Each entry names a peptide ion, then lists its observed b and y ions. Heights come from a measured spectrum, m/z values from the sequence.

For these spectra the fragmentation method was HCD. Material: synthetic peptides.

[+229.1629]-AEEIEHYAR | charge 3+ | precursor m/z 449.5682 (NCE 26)
175.119	12	y(1)
246.156	14	y(2)
273.643	69	y(4)^2
301.207	3	b(1)
338.164	14	y(5)^2
394.706	10	y(6)^2
409.219	63	y(3)
430.250	21	b(2)
459.227	6	y(7)^2
469.743	39	b(6)^2
546.278	75	y(4)
551.274	6	b(7)^2
559.292	100	b(3)
586.793	6	b(8)^2
672.377	56	b(4)
675.321	38	y(5)
788.405	2	y(6)
801.419	59	b(5)

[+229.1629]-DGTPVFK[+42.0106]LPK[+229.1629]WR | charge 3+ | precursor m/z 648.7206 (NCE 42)
175.119	43	y(1)
345.197	35	b(1)
361.198	8	y(2)
402.219	22	b(2)
408.258	26	y(4)^2
464.800	7	y(5)^2
503.266	100	b(3)
508.784	2	b(7)^2
549.853	5	y(6)^2
600.319	3	b(4)
623.387	9	y(7)^2
672.921	2	y(8)^2
699.387	44	b(5)
718.456	3	y(3)
721.448	24	y(9)^2
792.482	2	b(10)^2
800.482	7	y(11)^2
815.509	52	y(4)
846.456	23	b(6)
885.521	5	b(11)^2
928.593	15	y(5)
1016.561	11	b(7)
1098.698	12	y(6)
1129.646	4	b(8)
1245.767	14	y(7)
1344.835	4	y(8)
1441.888	9	y(9)

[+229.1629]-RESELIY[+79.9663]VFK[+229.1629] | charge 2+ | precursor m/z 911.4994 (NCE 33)
376.276	100	y(1)
386.271	39	b(1)
515.314	20	b(2)
523.344	45	y(2)
600.797	4	b(7)^2
602.346	9	b(3)
622.413	19	y(3)
731.389	40	b(4)
844.473	16	b(5)
865.442	28	y(4)
957.557	18	b(6)
978.526	15	y(5)
1091.610	23	y(6)
1200.586	6	b(7)
1299.655	11	b(8)
1307.685	11	y(8)
1436.728	6	y(9)
1446.723	12	b(9)

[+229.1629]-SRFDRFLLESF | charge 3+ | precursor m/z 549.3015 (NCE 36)
166.086	100	y(1)
237.155	13	b(2)^2
253.118	54	y(2)
310.690	3	b(3)^2
368.203	41	b(4)^2
446.254	17	b(5)^2
519.788	12	b(6)^2
576.330	35	b(7)^2
632.872	29	b(8)^2
697.393	60	b(9)^2
735.399	17	b(4)
740.909	18	b(10)^2
911.499	22	y(7)
1026.526	5	y(8)
1173.594	5	y(9)

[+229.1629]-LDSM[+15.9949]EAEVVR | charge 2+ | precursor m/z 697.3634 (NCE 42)
175.119	100	y(1)
274.187	12	y(2)
343.254	26	b(1)
373.256	34	y(3)
458.281	57	b(2)
502.298	5	y(4)
545.313	21	b(3)
573.336	38	y(5)
692.349	6	b(4)
702.378	15	y(6)
821.391	9	b(5)
892.428	3	b(6)
936.445	1	y(8)
1021.471	8	b(7)

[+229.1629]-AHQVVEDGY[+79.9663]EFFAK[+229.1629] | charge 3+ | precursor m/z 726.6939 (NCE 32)
283.666	49	b(3)^2
297.694	3	y(3)^2
301.207	5	b(1)
333.200	48	b(4)^2
376.276	64	y(1)
382.734	19	b(5)^2
438.266	25	b(2)
447.256	11	b(6)^2
447.313	100	y(2)
504.769	19	b(7)^2
533.280	33	b(8)^2
566.325	25	b(3)
594.381	90	y(3)
654.795	46	b(9)^2
665.393	37	b(4)
719.316	64	b(10)^2
741.450	50	y(4)
764.462	33	b(5)
792.850	12	b(11)^2
870.492	28	y(5)
893.504	17	b(6)
1008.531	14	b(7)
1065.553	4	b(8)
1113.522	3	y(6)
1170.543	10	y(7)
1285.570	6	y(8)
1308.582	3	b(9)
1437.625	3	b(10)